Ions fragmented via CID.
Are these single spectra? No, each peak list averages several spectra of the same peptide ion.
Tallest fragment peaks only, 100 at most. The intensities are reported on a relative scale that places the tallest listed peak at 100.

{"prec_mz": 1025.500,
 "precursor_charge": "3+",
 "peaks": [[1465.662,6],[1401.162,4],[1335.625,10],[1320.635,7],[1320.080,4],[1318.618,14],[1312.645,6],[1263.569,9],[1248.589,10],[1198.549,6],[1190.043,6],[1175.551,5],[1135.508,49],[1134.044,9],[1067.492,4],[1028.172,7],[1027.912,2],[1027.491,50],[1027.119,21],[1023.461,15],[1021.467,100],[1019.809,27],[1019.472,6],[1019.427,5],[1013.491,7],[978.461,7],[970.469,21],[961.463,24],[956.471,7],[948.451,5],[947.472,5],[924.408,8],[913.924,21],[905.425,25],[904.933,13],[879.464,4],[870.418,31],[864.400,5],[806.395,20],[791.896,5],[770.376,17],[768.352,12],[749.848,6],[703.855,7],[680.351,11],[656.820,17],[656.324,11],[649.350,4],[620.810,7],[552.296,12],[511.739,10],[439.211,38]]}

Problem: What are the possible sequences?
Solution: STHLPLTEFDVALDAESLNPDEQIYEK, 99%

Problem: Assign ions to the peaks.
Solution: 439.211 y3 | 552.296 y4 | 680.351 y5 | 924.408 y7 | 1021.467 y8 | 1135.508 y9 | 1248.589 y10 | 1335.625 y11 | 768.352 y13²⁺ | 649.350 b6 | 620.810 b11²⁺ | 656.324 b12²⁺ | 770.376 b14²⁺ | 870.418 b16²⁺ | 913.924 b17²⁺ | 970.469 b18²⁺ | 1027.491 b19²⁺ | 1318.618 b24²⁺ | 703.855 b13-H2O²⁺ | 904.933 b17-H2O²⁺ | 961.463 b18-H2O²⁺ | 1019.472 precursor-H2O³⁺ | 1019.809 precursor-NH3³⁺ | 656.820 b12²⁺ M+1 | 905.425 b17-H2O²⁺ M+1